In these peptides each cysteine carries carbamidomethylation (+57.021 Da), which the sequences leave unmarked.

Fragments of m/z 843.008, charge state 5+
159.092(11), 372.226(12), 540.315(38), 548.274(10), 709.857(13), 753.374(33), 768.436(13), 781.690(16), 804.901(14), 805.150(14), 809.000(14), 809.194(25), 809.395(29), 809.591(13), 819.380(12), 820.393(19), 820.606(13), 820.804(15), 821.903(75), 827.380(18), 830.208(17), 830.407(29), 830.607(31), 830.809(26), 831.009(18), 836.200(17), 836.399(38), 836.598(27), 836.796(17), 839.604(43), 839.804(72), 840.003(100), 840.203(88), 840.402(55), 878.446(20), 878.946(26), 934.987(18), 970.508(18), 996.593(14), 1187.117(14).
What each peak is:
y11 2+	709.857
y12 2+ +S	753.374
y13 2+ +H	821.903
y13 3+	548.274
y14 2+ +L	878.446
y15 2+ +L	934.987
y16 2+ +A	970.508
b21 3+	781.690
b22 3+ +L	819.380
parent-CH4SO 5+	830.208
parent-NH3 5+	839.604
imm(W)	159.092
parent-CH4SO 5+ isotope	830.407
parent-CH4SO 5+ 2nd isotope	830.607
parent-CH4SO 5+ 3rd isotope	830.809
parent-NH3 5+ isotope	839.804
parent-NH3 5+ 2nd isotope	840.003
parent-NH3 5+ 3rd isotope	840.203
y14 2+ isotope	878.946
Top hit: NGPGM[Oxidation]HTVGESRYNHWFDGLALLHSFTIRDGEVYYR
Estimated probability: 0.60
Other possibilities: none
Observed mass: 4210.004 Da

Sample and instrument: The sample was obtained from Homo sapiens. Proteolysis: trypsin. Fragmentation method: HCD.